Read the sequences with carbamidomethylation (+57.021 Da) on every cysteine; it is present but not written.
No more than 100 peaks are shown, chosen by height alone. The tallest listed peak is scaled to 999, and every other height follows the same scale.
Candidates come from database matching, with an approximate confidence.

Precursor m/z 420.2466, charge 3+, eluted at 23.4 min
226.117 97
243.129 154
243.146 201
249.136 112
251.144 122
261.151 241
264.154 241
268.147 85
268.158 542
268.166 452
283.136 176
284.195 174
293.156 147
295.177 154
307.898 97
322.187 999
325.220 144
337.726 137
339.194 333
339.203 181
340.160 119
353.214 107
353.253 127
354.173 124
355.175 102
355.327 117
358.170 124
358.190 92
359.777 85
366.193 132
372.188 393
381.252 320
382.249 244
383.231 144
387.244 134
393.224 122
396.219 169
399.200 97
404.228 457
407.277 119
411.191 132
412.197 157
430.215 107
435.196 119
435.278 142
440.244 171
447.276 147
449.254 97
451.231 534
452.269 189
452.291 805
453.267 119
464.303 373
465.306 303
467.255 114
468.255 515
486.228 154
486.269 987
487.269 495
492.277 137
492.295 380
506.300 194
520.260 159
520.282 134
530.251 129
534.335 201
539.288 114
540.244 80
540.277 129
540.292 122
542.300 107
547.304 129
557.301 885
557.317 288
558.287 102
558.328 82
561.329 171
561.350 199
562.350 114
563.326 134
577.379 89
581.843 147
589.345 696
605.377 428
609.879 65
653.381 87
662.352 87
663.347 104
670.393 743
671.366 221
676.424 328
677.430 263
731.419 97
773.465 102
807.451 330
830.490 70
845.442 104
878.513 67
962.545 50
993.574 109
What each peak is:
261.15: y3
486.27: y5
557.30: y6
670.39: y7
807.45: y8
404.23: y8^2+
268.17: b3
381.25: b4
452.29: b5
589.35: b6
295.18: b6^2+
773.47: b8
387.24: b8^2+
243.15: y3-H2O
372.19: y4-NH3
540.28: y6-NH3
353.25: a4
561.35: a6
322.19: int. LAH
340.16: int. PQGG
393.22: int. AHIA
487.27: y5 isotope
562.35: a6 isotope
Assignment: PAVLAHIAPQGGK
How sure: 99%
Modified residues: none | Molecular formula: C57H95N17O15 | Calculated monoisotopic mass: 1257.7194 Da | Precursor mass error: -1.1 ppm | Matched intensity: 42% | Cleavages seen: 7 of 12 | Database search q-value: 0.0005 | Observed mass: 1257.718 Da | Residues whose order the peaks leave open: P1-V3, P9-Q10, G11-K13

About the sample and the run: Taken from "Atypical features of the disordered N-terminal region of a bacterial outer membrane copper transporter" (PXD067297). Sample: Caulobacter vibrioides NA1000. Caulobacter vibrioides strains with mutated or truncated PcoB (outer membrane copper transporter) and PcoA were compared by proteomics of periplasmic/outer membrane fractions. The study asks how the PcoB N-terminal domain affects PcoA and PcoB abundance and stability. Conditions of this sample: strain: NA1000; medium: PYE. enzyme=trypsin. MS/MS acquired on timsTOF Pro.